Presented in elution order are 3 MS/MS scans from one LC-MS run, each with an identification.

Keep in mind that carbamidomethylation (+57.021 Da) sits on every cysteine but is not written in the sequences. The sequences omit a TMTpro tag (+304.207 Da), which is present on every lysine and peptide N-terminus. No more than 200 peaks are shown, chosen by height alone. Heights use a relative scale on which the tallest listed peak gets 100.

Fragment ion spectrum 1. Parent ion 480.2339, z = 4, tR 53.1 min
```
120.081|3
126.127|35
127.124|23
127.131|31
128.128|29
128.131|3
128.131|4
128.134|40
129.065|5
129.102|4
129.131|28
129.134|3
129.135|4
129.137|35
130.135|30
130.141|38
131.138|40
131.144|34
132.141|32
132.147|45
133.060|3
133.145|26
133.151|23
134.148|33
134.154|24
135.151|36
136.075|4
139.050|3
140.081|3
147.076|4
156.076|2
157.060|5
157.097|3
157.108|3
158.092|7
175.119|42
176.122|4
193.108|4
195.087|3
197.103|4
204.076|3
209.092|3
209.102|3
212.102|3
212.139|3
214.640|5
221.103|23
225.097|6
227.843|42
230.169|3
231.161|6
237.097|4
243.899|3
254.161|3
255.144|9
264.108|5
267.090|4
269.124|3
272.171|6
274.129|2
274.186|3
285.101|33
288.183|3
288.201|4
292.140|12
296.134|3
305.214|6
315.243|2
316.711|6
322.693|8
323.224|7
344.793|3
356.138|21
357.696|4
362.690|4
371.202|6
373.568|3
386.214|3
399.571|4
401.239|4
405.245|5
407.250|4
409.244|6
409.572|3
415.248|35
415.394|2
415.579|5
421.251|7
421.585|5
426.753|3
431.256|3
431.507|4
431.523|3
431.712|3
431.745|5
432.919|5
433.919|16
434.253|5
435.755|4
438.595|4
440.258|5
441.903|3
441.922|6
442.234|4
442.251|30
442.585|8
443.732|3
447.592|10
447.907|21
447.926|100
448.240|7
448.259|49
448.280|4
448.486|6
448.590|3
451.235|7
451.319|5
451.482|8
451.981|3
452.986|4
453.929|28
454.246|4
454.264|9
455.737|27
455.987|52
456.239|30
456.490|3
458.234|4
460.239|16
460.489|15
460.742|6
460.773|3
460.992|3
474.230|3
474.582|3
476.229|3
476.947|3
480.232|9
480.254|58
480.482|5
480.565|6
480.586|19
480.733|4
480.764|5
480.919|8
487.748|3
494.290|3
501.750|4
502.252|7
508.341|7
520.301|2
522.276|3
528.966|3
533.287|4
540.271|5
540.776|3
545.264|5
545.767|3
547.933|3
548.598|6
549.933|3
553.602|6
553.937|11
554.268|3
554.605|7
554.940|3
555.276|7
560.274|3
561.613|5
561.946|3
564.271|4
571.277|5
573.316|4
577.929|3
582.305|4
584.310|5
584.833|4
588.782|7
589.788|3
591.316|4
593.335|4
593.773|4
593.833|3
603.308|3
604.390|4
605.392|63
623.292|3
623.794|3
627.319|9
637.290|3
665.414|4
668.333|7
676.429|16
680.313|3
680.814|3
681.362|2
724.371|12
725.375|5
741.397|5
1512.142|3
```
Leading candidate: RNS[Phospho]SSSSSPSERPR
Estimated probability: 0.90
Alternative assignments: RNSS[Phospho]SSSSPSERPR - 0.05
Positional isomers that this scan does not fully resolve.
Modifications: phosphorylation on S3 | Molecular formula: C66[13C]7H126N25[15N]2O31P | Matched intensity: 45% | Bonds covered: 10 of 13 | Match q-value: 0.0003 | Neutral mass: 1916.906 Da | Residues whose order the peaks leave open: P9-E11
Peaks accounted for (best match):
175.119,y(1)
272.171,y(2)
214.640,y(3)^2
741.397,y(6)
371.202,y(6)^2
458.234,y(8)^2
501.750,y(9)^2
545.264,y(10)^2
588.782,y(11)^2
231.161,b(1)^2
288.183,b(2)^2
157.108,y(1)-H2O
158.092,y(1)-NH3
254.161,y(2)-H2O
255.144,y(2)-NH3
627.319,y(5)-NH3
724.371,y(6)-NH3
362.690,y(6)-NH3^2
623.292,y(12)-H3PO4^2
680.313,y(13)-H3PO4^2
322.693,b(3)-H3PO4^2
540.271,b(8)-H3PO4^2
455.737,parent-H3PO4^4
480.232,parent^4
305.214,intact tag
126.127,reporter ion
127.124,reporter ion
127.131,reporter ion
128.128,reporter ion
128.131,reporter ion
128.131,reporter ion
128.134,reporter ion
129.131,reporter ion
129.134,reporter ion
129.135,reporter ion
129.137,reporter ion
130.135,reporter ion
130.141,reporter ion
131.138,reporter ion
131.144,reporter ion
132.141,reporter ion
132.147,reporter ion
133.145,reporter ion
133.151,reporter ion
134.148,reporter ion
134.154,reporter ion
135.151,reporter ion
176.122,y(1)+i
455.987,parent-H3PO4^4+i
456.239,parent-H3PO4^4+2i
456.490,parent-H3PO4^4+3i
480.482,parent^4+i
480.733,parent^4+2i
540.776,b(8)-H3PO4^2+i
545.767,y(10)^2+i
623.794,y(12)-H3PO4^2+i
680.814,y(13)-H3PO4^2+i
725.375,y(6)-NH3+i

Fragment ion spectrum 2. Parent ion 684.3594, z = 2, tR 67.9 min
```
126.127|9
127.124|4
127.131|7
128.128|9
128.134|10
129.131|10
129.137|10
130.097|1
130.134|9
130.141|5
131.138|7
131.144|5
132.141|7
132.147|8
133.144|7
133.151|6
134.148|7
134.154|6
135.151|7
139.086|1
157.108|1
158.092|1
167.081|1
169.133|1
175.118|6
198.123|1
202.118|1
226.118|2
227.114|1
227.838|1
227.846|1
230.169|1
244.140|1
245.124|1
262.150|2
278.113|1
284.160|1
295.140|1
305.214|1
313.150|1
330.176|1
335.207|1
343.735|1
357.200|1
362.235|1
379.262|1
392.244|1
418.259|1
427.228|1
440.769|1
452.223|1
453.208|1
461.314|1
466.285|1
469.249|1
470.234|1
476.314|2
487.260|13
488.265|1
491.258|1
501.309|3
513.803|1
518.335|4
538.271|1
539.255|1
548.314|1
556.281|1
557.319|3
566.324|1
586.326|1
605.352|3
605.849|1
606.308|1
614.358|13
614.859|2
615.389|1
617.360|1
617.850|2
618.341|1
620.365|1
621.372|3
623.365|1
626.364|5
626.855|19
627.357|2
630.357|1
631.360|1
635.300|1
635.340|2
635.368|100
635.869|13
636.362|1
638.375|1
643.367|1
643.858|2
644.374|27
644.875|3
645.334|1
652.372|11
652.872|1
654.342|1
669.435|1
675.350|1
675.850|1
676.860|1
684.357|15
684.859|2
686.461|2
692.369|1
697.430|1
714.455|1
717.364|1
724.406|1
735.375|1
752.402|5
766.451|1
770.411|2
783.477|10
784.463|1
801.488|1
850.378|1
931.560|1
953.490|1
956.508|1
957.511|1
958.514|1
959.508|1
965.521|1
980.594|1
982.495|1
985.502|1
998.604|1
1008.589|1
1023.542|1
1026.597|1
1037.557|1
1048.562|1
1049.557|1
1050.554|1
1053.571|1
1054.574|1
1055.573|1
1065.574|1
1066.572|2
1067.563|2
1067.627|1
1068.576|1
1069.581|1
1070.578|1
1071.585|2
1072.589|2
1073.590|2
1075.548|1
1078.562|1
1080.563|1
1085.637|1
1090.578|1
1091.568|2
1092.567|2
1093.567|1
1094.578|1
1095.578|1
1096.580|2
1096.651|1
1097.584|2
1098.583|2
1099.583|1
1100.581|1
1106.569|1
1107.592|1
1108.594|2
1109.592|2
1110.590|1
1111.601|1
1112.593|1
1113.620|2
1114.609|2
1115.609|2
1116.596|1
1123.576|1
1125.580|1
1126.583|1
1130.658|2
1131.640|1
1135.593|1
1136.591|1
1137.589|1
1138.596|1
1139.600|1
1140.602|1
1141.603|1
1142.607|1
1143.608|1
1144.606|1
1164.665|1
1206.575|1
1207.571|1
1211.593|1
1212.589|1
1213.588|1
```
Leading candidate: GRPVS[Phospho]PQSR
Estimated probability: 0.99
Modifications: phosphorylation on S5 | Molecular formula: C48[13C]7H96N17[15N]2O19P | Matched intensity: 62% | Bonds covered: 7 of 8 | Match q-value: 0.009 | Neutral mass: 1366.704 Da | Residues whose order the peaks leave open: P6-Q7
Peaks accounted for:
175.118,y(1)
262.150,y(2)
487.260,y(4)
850.378,y(7)
362.235,b(1)
518.335,b(2)
615.389,b(3)
714.455,b(4)
1106.569,b(7)
157.108,y(1)-H2O
158.092,y(1)-NH3
244.140,y(2)-H2O
245.124,y(2)-NH3
469.249,y(4)-H2O
470.234,y(4)-NH3
556.281,y(5)-H3PO4
752.402,y(7)-H3PO4
501.309,b(2)-NH3
697.430,b(4)-NH3
783.477,b(5)-H3PO4
392.244,b(5)-H3PO4^2
440.769,b(6)-H3PO4^2
1008.589,b(7)-H3PO4
548.314,b(8)-H3PO4^2
686.461,a(4)
635.368,parent-H3PO4^2
675.350,parent-H2O^2
675.850,parent-NH3^2
684.357,parent^2
198.123,internal-PQ-CO
226.118,internal-PQ
295.140,internal-PQS-H2O
313.150,internal-PQS
305.214,intact tag
126.127,reporter ion
127.124,reporter ion
127.131,reporter ion
128.128,reporter ion
128.134,reporter ion
129.131,reporter ion
129.137,reporter ion
130.134,reporter ion
130.141,reporter ion
131.138,reporter ion
131.144,reporter ion
132.141,reporter ion
132.147,reporter ion
133.144,reporter ion
133.151,reporter ion
134.148,reporter ion
134.154,reporter ion
135.151,reporter ion
488.265,y(4)+i
635.869,parent-H3PO4^2+i
684.859,parent^2+i

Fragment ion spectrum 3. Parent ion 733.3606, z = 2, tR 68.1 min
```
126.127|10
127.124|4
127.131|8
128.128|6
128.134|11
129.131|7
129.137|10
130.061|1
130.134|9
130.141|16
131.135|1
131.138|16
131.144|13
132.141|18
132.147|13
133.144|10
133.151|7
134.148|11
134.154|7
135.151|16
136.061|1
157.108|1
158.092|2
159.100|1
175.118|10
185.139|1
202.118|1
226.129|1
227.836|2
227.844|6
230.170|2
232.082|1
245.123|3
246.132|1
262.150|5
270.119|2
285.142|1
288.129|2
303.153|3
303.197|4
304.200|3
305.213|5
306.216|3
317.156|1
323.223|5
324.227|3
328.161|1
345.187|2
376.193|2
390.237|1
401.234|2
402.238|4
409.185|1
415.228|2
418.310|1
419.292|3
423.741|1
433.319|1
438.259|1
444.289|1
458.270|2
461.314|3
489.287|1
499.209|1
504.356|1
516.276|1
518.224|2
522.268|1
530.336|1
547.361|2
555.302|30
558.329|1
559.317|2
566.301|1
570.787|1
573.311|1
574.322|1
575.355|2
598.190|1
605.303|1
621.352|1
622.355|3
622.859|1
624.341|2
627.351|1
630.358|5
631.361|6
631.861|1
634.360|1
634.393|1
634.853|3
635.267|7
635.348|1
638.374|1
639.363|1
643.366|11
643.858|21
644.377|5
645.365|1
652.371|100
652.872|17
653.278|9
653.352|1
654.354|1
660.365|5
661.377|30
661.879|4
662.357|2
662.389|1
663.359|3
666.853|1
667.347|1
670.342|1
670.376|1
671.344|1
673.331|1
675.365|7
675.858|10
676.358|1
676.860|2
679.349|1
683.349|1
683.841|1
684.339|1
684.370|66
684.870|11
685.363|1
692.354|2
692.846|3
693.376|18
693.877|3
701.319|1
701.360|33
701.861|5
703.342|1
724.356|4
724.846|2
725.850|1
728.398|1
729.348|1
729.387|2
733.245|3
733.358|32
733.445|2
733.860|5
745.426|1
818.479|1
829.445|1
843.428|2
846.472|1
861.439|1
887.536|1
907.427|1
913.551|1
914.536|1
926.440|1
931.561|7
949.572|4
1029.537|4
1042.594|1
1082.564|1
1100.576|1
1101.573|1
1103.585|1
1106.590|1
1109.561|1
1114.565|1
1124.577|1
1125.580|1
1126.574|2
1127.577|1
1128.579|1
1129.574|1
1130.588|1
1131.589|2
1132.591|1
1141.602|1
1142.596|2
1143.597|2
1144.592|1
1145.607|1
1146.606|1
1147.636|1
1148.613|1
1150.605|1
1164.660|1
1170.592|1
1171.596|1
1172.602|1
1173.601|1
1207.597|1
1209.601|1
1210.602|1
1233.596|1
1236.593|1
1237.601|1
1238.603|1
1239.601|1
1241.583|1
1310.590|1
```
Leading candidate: RNS[Phospho]TTIM[Oxidation]SR
Estimated probability: 0.90
Modifications: phosphorylation on S3 and oxidation on M7 | Molecular formula: C49[13C]7H102N17[15N]2O22PS | Matched intensity: 46% | Bonds covered: 7 of 8 | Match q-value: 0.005 | Neutral mass: 1464.707 Da | Residues whose order the peaks leave open: none
Peaks accounted for:
175.118,y(1)
262.150,y(2)
409.185,y(3)
522.268,y(4)
724.356,y(6)
461.314,b(1)
575.355,b(2)
157.108,y(1)-H2O
158.092,y(1)-NH3
245.123,y(2)-NH3
345.187,y(3)-CH4SO
458.270,y(4)-CH4SO
559.317,y(5)-CH4SO
605.303,y(5)-H2O
303.153,y(5)-H2O^2
660.365,y(6)-CH4SO
907.427,y(8)-H3PO4
558.329,b(2)-NH3
745.426,b(4)-H3PO4
846.472,b(5)-H3PO4
926.440,b(5)-H2O
423.741,b(5)-H3PO4^2
1106.590,b(7)-H3PO4
433.319,a(1)
547.361,a(2)
684.370,parent-H3PO4^2
701.360,parent-CH4SO^2
724.846,parent-NH3^2
733.358,parent^2
305.213,intact tag
126.127,reporter ion
127.124,reporter ion
127.131,reporter ion
128.128,reporter ion
128.134,reporter ion
129.131,reporter ion
129.137,reporter ion
130.134,reporter ion
130.141,reporter ion
131.135,reporter ion
131.138,reporter ion
131.144,reporter ion
132.141,reporter ion
132.147,reporter ion
133.144,reporter ion
133.151,reporter ion
134.148,reporter ion
134.154,reporter ion
135.151,reporter ion
684.870,parent-H3PO4^2+i
701.861,parent-CH4SO^2+i
733.860,parent^2+i

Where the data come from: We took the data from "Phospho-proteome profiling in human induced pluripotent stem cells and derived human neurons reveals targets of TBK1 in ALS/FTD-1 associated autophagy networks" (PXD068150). The sample was sourced from Homo sapiens. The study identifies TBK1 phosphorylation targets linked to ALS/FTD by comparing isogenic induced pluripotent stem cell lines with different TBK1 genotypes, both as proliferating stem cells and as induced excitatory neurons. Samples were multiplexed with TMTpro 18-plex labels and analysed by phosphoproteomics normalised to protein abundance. Cell pellets lysed in guanidine HCl, reduced, alkylated, LysC/trypsin digested, TMTpro 18-plex labelled and pooled; TiO2 phosphopeptide enrichment with flow-through kept; high-pH reversed-phase fractionation; Orbitrap LC-MS/MS with HCD MS2. The sample: method: TMTpro 18-plex, Orbitrap HCD MS2. Enzyme used for proteolysis: trypsin. Fragmentation type: HCD.